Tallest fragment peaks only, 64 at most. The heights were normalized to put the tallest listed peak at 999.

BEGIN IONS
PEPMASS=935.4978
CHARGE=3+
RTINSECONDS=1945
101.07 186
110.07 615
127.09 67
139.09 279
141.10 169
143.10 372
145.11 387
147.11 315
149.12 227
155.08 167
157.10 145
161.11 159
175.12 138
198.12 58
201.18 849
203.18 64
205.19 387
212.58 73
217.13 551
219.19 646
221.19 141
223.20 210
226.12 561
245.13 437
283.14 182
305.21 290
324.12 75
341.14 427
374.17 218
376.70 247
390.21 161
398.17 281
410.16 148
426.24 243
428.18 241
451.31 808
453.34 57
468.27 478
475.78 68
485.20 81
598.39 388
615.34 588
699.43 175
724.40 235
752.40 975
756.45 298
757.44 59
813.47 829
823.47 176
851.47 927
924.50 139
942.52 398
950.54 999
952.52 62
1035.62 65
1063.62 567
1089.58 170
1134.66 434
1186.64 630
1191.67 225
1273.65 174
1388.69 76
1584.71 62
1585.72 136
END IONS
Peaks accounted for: {"y1 +K[+304.2054]": 451.31, "y2 +F": 598.39, "y3 +T": 699.43, "y4 +G": 756.45, "y5 +G": 813.47, "y6 +E": 942.52, "y7 +F": 1089.58, "y8 +P": 1186.64, "y9 +S": 1273.65, "y10 +D": 1388.69, "b1 +[+304.2054]-Y": 468.27, "b2 +F": 615.34, "b3 +H": 752.40, "b3 2+": 376.70, "b4 +V": 851.47, "b4 2+": 426.24, "b5 +V": 950.54, "b5 2+": 475.78, "b6 +I": 1063.62, "b7 +A": 1134.66, "b8 +G": 1191.67, "y6-H2O": 924.50, "a3": 724.40, "a4": 823.47, "a6": 1035.62, "int(GP-CO)": 127.09, "int(GP)": 155.08, "int(PQ-CO)": 198.12, "int(PF-CO)": 217.13, "int(PQ)": 226.12, "int(PF)": 245.13, "int(GPQ)": 283.14, "int(PQD)": 341.14, "int(PFE)": 374.17, "int(GPQD)": 398.17, "int(PQDS)": 428.18, "immonium Q": 101.07, "immonium H": 110.07, "tag ion": 305.21}
Shortlist:
- [+304.2054]-YFHVVIAGPQDSPFEGGTFK[+304.2054] - 99%
Theoretical neutral mass: 2803.4795 Da | Precursor mass error: -2.8 ppm | Intensity explained: 73% | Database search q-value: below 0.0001 | Order taken from the database: P9-Q10

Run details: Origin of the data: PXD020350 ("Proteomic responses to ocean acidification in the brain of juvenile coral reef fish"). The specimen is from Acanthochromis polyacanthus. Recorded for this sample: material: whole brain; time: juvenile, 5 weeks old; extract: protein, tryptic peptides, SCX fractionated; mixed channels: control and elevated CO2 (short-term, long-term, inter-generational) for sensitive and tolerant parental phenotypes. The enzyme used for digestion was trypsin. MS used: Q Exactive HF.